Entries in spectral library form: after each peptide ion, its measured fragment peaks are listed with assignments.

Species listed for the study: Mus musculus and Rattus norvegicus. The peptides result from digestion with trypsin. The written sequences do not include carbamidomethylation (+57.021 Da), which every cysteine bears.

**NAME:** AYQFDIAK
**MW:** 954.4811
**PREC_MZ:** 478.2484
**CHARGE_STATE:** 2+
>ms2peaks
101.071|0.102 [Q immonium]  110.071|0.024  120.081|0.064 [F immonium]  129.102|0.113 [y1-H2O+]  130.087|0.053 [y1-NH3+]
136.076|1.000 [Y immonium]  147.113|0.115 [y1+]  175.119|0.031  181.097|0.053  200.140|0.032 [y2-H2O+]
201.124|0.042 [y2-NH3+]  207.113|0.642 [a2+]  210.025|0.040  218.150|0.190 [y2+]  231.113|0.033
235.106|0.078 [b2+]  259.107|0.022  263.103|0.024 [internal FD]  276.135|0.023 [internal QF]  292.130|0.059 [internal YQ]
331.234|0.121 [y3+]  352.192|0.038 [y6-H2O++]  352.688|0.024 [y6-NH3++]  373.152|0.080  374.133|0.052
376.187|0.043 [internal FDI]  391.161|0.094 [internal QFD]  446.261|0.098 [y4+]  458.240|0.022  459.224|0.063
486.236|0.030  487.218|0.037  557.270|0.036  558.263|0.024  575.279|0.032
593.329|0.218 [y5+]  699.410|0.028  703.380|0.096 [y6-H2O+]  704.362|0.195 [y6-NH3+]  721.386|0.183 [y6+]
P(correct): 0.99

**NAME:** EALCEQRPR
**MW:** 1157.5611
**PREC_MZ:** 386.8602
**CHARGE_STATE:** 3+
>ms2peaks
102.055|0.056 [a1+]  110.072|0.051  113.135|0.043  120.081|0.389  129.066|0.040
129.102|0.138  130.086|0.060  133.043|0.081 [C(cam) immonium]  147.113|0.074  155.081|0.178
157.134|0.068  158.092|0.054 [y1-NH3+]  175.119|0.175 [y1+]  183.076|0.065 [b2-H2O+]  192.998|0.103
212.665|0.059  233.164|0.129  244.166|0.055  272.170|0.105 [y2+]  278.668|0.202 [y4++]
329.687|0.056  334.185|0.067 [y5-H2O++]  343.190|0.191 [y5++]  368.898|0.048  414.693|0.196 [y6-NH3++]
423.206|1.000 [y6++]  479.748|0.492 [y7++]  512.285|0.117  515.270|0.057 [y8++]  592.844|0.056
625.362|0.094
P(correct): 0.99